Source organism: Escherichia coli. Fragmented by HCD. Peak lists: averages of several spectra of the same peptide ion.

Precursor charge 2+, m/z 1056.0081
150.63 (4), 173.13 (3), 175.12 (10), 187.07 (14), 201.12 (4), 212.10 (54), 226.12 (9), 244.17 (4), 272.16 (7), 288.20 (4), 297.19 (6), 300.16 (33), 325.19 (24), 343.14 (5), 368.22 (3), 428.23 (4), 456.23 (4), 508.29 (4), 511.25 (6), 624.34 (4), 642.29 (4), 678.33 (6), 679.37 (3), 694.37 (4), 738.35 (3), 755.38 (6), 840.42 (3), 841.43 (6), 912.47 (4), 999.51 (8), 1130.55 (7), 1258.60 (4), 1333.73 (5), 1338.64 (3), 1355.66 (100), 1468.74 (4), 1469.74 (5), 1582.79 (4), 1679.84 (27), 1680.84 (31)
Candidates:
1) GEIMPN(+0.98)IPQMSAFWYAVR (secure)
Elemental formula: C97H143N23O26S2 | Explained intensity: 52% | Bonds covered: 12 of 17 | Protein match: Maltose/maltodextrin-binding periplasmic protein (malE, P0AEX9) | Taxon: Escherichia coli
Fragment annotation: 175.12 [y1]; 187.07 [b2]; 226.12 [int(PQ)]; 272.16 [a3]; 300.16 [b3]; 508.29 [y4]; 678.33 [y11++]; 694.37 [y5]; 738.35 [b7-H2O]; 841.43 [y6]; 912.47 [y7]; 999.51 [y8]; 1130.55 [y9]; 1258.60 [y10]; 1338.64 [y11-NH3]; 1355.66 [y11]; 1468.74 [y12]; 1469.74 [y12 isotope]